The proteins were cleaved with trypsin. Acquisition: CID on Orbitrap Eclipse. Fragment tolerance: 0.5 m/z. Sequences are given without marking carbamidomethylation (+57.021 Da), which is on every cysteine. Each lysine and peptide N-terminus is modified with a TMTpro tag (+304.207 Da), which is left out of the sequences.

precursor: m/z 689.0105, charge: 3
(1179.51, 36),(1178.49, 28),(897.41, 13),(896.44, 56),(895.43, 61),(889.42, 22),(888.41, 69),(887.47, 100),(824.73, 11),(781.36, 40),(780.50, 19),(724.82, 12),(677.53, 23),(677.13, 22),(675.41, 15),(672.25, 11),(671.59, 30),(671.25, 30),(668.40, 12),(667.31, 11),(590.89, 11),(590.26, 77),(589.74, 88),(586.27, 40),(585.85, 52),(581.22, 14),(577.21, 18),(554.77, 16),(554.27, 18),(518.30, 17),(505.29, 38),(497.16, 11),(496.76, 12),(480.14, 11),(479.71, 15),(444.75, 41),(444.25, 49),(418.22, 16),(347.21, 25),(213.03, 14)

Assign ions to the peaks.
347.21: y(3), 418.22: y(4), 505.29: y(5), 675.41: y(7), 887.47: y(9), 444.25: y(9) 2+, 479.71: y(10) 2+, 585.85: y(12) 2+, 518.30: b(2), 780.50: b(4), 895.43: b(5), 496.76: b(6) 2+, 554.27: b(7) 2+, 1178.49: b(8), 589.74: b(8) 2+, 724.82: b(11) 2+, 781.36: b(12) 2+, 824.73: b(13) 2+, 888.41: y(9) iso1

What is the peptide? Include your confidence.
NVFDDPDAPDGLSATAR
Probability: 99%
Next best: none in contention

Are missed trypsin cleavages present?
Count: 0.